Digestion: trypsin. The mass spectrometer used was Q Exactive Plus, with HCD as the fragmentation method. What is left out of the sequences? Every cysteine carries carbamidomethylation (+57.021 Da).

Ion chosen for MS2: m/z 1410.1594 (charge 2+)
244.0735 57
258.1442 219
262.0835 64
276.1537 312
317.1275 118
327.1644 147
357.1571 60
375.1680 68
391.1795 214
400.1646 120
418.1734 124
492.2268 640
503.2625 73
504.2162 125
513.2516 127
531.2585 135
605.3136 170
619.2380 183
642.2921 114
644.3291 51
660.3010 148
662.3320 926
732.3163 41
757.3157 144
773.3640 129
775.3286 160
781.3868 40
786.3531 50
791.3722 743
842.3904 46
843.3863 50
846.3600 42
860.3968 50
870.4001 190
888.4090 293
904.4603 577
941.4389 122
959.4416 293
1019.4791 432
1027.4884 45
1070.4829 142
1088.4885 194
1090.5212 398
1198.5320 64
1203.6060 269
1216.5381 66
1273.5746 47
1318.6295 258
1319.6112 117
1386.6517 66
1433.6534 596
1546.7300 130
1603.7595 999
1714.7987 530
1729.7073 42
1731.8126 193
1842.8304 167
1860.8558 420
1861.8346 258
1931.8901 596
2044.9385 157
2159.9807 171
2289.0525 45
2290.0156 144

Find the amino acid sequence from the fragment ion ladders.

In neutral form, the 2+ precursor at m/z 1410.1594 has a mass of 2818.304 Da.

y-ion ladder, read starting at the C-terminus, from H2O plus a proton (19.018):
y2 276.1537: +257.1359 = maybe A + W, or E + K, or R + T; order not shown
y3 391.1795: +115.0258 = D
y4 492.2268: +101.0473 = T
y5 605.3136: +113.0868 = L/I
y6 662.3320: +57.0184 = G
y7 791.3722: +129.0402 = E
y8 904.4603: +113.0881 = L/I
y9 1019.4791: +115.0188 = D
y10 1090.5212: +71.0421 = A
y11 1203.6060: +113.0848 = L/I
y12 1318.6295: +115.0235 = D
y13 1433.6534: +115.0239 = D
y14 1546.7300: +113.0766 = L/I
y15 1603.7595: +57.0295 = G
y16 1731.8126: +128.0531 = Q
y17 1860.8558: +129.0432 = E
y18 1931.8901: +71.0343 = A
y? 2289.0525: +357.1624 = a gap, not read here
Last y -> MH+ (whole peptide): 530.26 = a gap, not read here

b ions read from the N-terminal end; the starting point is a proton (1.007):
b? 317.1275: +316.1202 = maybe C(+57.02) + R; order not shown
b? 418.1734: +101.0459 = T
b? 531.2585: +113.0851 = L/I
b? 660.3010: +129.0425 = E
b? 775.3286: +115.0276 = D
b? 888.4090: +113.0804 = L/I
b? 959.4416: +71.0326 = A
b? 1088.4885: +129.0469 = E
b? 1216.5381: +128.0496 = Q
b? 1273.5746: +57.0365 = G
b? 1386.6517: +113.0771 = L/I

Result: [gap 316.1202]TLEDLAEQGLDDLADLEGLTD[gap 257.1359], incomplete where a mass is shown. L is written for L/I.

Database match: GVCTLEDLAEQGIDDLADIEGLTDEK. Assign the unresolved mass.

316.1202 Da is GVC(+57.02), whose residues add up to 316.121.
257.1359 Da is EK, whose residues add up to 257.138.
Whole peptide: calculated 2818.307 Da, measured 2818.304.

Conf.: 0.99
Explained peaks:
- y2+, 276.1537
- y3+, 391.1795
- y4+, 492.2268
- y5+, 605.3136
- y6+, 662.3320
- y7+, 791.3722
- y8+, 904.4603
- y9+, 1019.4791
- y10+, 1090.5212
- y11+, 1203.6060
- y12+, 1318.6295
- y13+, 1433.6534
- y14+, 1546.7300
- y15+, 1603.7595
- y16+, 1731.8126
- y17+, 1860.8558
- y18+, 1931.8901
- y20+, 2159.9807
- y21+, 2289.0525
- b3+, 317.1275
- b4+, 418.1734
- b5+, 531.2585
- b6+, 660.3010
- b7+, 775.3286
- b8+, 888.4090
- b9+, 959.4416
- b10+, 1088.4885
- b11+, 1216.5381
- b12+, 1273.5746
- b13+, 1386.6517
- y2-H2O+, 258.1442
- y6-H2O+, 644.3291
- y7-H2O+, 773.3640
- y16-NH3+, 1714.7987
- y17-H2O+, 1842.8304
- b4-H2O+, 400.1646
- b5-H2O+, 513.2516
- b6-H2O+, 642.2921
- b7-H2O+, 757.3157
- b8-H2O+, 870.4001
- b9-H2O+, 941.4389
- b10-H2O+, 1070.4829
- b11-H2O+, 1198.5320
- a5+, 503.2625
- CT-H2O internal, 244.0735
- CT internal, 262.0835
- CTL-H2O internal, 357.1571
- CTL internal, 375.1680